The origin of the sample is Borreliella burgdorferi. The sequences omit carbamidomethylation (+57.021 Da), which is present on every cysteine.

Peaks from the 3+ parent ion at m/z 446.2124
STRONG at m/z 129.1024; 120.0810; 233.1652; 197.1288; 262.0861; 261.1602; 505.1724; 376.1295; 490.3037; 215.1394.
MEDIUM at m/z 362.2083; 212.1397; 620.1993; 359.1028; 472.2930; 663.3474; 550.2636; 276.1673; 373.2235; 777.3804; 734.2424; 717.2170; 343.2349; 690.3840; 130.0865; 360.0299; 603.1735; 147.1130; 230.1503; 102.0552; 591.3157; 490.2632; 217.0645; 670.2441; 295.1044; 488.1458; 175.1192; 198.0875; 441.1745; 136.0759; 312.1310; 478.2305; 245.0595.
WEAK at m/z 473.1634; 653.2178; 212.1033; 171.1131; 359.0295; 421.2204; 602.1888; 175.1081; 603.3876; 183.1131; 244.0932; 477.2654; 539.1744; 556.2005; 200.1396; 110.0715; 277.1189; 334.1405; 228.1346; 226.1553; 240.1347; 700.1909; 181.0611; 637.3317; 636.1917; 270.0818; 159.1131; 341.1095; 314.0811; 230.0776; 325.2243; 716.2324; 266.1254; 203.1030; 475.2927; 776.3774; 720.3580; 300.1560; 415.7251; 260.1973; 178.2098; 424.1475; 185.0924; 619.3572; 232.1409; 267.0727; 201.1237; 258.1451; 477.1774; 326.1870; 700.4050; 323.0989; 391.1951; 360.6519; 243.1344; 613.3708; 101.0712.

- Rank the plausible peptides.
  KFTILGAT(+79.97)PT(+79.97)K - confident

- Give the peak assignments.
  imm. F 120.0810
y1-H2O 129.1024
y1-NH3 130.0865
y1 147.1130
y2-H3PO4 230.1503
b4-H2O 472.2930
b4 490.3037
b5 603.3876

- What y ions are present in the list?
  y1.